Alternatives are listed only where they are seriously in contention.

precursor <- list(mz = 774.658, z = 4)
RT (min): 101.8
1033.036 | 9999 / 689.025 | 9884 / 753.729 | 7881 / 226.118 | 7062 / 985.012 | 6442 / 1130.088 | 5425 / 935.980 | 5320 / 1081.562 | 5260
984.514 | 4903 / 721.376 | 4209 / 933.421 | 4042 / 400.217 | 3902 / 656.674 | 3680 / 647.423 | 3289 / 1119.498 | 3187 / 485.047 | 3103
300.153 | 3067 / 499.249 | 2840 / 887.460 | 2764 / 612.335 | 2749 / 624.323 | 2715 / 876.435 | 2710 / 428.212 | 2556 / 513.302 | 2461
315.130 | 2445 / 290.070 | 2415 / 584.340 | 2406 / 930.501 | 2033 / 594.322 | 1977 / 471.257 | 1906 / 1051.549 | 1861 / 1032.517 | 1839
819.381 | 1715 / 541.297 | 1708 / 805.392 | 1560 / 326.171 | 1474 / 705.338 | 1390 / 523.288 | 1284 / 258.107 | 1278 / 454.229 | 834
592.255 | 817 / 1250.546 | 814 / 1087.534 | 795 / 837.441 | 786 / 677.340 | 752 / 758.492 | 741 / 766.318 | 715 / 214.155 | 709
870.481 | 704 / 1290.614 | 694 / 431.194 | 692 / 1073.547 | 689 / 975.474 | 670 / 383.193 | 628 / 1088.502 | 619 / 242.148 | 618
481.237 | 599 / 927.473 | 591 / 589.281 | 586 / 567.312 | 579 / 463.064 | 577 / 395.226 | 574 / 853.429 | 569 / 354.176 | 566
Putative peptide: GAEGILAPQPPPPPPQQHQERPGAAAIGSAR - strong
PTMs: none
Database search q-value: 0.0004
Protein's organism: Macaca mulatta
Neutral mass: 3094.603 Da
What each peak is: 226.118 is int. PQ, 242.148 is int. AIG, 258.107 is b3, 300.153 is int. EGI, 315.130 is b4, 354.176 is int. PQQ, 400.217 is a5, 428.212 is b5, 513.302 is a6, 523.288 is b6-H2O, 541.297 is b6, 584.340 is a7, 594.322 is b7-H2O, 612.335 is b7, 624.323 is y18³⁺, 656.674 is y19³⁺, 689.025 is y20³⁺, 721.376 is y21³⁺, 753.729 is y22³⁺, 837.441 is b9, 870.481 is y10, 887.460 is y17²⁺, 927.473 is y18-NH3²⁺, 935.980 is y18²⁺, 984.514 is y19²⁺, 985.012 is y19²⁺ iso1, 1033.036 is y20²⁺, 1081.562 is y21²⁺, 1130.088 is y22²⁺

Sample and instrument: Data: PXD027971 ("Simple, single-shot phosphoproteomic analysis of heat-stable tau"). Species in the dataset: Macaca mulatta and Rattus norvegicus. Recorded for this sample: material: dorsolateral prefrontal cortex; time: 25.3 years of age; age group: aged; extract: heat-stable fraction, total lysate (unenriched). The digesting enzyme was trypsin. Measurements were performed with Q Exactive as the instrument.